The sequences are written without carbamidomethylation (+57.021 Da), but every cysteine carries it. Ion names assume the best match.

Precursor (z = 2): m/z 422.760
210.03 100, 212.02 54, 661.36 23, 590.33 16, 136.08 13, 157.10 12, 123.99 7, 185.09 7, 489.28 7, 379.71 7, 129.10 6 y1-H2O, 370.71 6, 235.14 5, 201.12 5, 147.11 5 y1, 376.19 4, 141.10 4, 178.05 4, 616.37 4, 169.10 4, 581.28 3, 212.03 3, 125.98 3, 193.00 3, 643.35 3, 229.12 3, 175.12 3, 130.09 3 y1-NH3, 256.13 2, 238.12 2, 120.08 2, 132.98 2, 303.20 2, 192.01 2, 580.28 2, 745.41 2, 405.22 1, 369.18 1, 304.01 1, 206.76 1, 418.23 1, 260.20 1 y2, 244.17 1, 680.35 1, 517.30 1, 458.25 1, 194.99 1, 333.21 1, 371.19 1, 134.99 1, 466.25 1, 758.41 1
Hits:
1. KIVEDIK | 85%
2. other | 15%
Modifications: none; Chemical formula: C38H69N9O12; Explained intensity: 4%; Source protein: Actin-related protein T3 (ACTRT3, Q9BYD9); Protein positions: 206-212; Observed mass: 843.505 Da
Probably mixed in: VEVVDGVK [z=2] - b2 = 229.12, y3 = 303.20, y4 = 418.23, y5 = 517.30, y6 = 616.37, y7 = 745.41

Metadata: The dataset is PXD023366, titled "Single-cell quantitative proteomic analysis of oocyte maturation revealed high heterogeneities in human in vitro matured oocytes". Origin (species): Homo sapiens. Sample conditions: material: oocyte (single cell); time: germinal vesicle stage; treatment: none (immature). The protein sample was treated with trypsin for digestion. Instrument: Q Exactive HF, HCD.